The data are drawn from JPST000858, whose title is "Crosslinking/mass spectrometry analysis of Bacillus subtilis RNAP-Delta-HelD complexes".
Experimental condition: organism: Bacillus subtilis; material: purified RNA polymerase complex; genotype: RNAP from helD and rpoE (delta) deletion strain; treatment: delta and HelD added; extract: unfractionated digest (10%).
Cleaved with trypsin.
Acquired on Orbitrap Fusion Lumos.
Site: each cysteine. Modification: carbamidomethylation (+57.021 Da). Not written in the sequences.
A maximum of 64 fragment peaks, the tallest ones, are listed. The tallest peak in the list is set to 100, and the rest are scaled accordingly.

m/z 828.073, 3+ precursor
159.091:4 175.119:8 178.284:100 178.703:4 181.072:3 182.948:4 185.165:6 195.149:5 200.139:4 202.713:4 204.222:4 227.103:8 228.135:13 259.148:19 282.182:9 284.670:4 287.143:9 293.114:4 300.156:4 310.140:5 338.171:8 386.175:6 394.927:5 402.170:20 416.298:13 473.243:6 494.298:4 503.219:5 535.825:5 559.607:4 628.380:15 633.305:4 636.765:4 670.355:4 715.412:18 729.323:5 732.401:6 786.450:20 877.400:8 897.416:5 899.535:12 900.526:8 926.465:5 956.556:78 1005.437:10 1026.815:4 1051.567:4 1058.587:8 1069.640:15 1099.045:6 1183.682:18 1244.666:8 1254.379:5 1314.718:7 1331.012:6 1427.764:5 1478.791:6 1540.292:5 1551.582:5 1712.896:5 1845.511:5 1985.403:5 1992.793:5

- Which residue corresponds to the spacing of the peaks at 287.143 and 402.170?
  Subtraction gives 115.027, which matches the residue mass of aspartate (D) (115.027).

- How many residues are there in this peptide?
  Length: 21 residues.

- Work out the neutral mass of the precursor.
  The value is 2481.197 Da, the product of (m/z − 1.00728) and 3.

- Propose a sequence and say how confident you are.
  [Acetyl]-MLDVNNFEYMNIGLASPDKIR
Estimated confidence: firm

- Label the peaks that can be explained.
  y9 956.556
y7 786.450
b3 402.170
a2 259.148
y6 715.412
y11 1183.682
y10 1069.640
y5 628.380
y3 416.298
internal NI 228.135
y8 899.535
b8 1005.437
b2 287.143
y1 175.119
y12 1314.718
b6 729.323
y3-NH3²⁺ 200.139
internal EY 293.114